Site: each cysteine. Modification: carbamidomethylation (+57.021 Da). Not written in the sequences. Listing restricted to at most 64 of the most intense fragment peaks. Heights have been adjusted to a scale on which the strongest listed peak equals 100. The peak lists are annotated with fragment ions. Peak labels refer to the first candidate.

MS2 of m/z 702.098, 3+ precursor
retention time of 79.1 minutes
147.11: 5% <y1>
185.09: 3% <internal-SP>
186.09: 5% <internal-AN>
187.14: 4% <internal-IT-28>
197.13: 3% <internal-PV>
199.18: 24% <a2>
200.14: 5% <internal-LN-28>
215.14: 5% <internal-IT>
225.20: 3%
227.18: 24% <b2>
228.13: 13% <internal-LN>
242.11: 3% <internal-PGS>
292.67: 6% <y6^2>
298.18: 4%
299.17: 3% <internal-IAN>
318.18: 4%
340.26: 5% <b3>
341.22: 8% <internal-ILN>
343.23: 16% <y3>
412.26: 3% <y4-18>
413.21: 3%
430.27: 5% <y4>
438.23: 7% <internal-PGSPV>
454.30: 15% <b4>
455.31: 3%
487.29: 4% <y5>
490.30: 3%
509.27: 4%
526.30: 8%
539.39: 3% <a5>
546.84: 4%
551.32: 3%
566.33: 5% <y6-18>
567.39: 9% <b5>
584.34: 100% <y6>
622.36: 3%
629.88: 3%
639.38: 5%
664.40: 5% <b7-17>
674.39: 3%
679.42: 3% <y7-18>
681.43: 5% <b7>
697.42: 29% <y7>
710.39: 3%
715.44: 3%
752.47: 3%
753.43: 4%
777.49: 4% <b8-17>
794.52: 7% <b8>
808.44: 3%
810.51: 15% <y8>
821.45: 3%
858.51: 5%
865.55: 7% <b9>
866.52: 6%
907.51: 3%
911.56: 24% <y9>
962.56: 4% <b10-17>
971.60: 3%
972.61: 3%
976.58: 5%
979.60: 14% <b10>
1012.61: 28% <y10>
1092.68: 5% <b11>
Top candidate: IILNIGGIANITTLLPGSPVK
Probability: 0.99
Modifications: none | Elemental formula: C97H170N24O27 | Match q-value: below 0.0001 | Order not shown by the fragments: P19-V20

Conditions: The sample was obtained from Photorhabdus laumondii. Proteins were digested with trypsin. The instrument in this experiment was Q Exactive.